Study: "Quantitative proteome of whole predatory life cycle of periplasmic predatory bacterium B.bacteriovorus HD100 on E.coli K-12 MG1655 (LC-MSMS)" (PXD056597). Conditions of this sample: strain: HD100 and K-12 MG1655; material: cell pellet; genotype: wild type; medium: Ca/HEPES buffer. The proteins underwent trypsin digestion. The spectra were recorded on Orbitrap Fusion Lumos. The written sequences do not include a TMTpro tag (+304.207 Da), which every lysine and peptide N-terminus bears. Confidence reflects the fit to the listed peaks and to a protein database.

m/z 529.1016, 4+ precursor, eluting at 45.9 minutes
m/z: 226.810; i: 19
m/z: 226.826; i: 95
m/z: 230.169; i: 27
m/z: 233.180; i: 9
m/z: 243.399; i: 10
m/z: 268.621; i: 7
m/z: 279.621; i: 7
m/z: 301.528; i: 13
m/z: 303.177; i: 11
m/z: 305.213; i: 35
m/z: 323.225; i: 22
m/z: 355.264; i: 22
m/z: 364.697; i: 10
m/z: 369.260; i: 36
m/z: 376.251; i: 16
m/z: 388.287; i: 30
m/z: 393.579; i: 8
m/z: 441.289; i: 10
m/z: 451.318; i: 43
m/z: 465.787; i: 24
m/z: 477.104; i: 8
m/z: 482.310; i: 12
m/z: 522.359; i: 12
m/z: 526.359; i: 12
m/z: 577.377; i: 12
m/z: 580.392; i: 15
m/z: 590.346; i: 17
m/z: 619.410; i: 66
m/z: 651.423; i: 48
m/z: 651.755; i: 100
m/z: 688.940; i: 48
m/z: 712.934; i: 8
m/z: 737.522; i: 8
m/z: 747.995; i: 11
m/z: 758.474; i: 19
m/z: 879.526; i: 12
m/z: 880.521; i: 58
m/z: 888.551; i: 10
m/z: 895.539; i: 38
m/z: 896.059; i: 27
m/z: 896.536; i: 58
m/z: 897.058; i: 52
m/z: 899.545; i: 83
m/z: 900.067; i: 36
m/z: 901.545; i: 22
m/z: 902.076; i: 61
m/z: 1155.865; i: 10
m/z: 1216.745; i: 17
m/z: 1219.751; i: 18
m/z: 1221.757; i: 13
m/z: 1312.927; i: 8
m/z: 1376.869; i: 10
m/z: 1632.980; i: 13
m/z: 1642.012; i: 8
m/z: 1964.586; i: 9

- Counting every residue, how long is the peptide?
  The peptide has 8 residues.

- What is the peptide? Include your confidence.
  KPEVKPAK [near certain]

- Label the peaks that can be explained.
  [(305.213, "tag ion"), (369.260, "b1++"), (451.318, "y1+"), (482.310, "b3++"), (522.359, "y2+"), (526.359, "y4++"), (619.410, "y3+"), (688.940, "y7++"), (737.522, "b1+"), (747.995, "b5++"), (1376.869, "y7+")]

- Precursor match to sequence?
  Referenced to the computed m/z of 529.1017, the error is -0.2 ppm.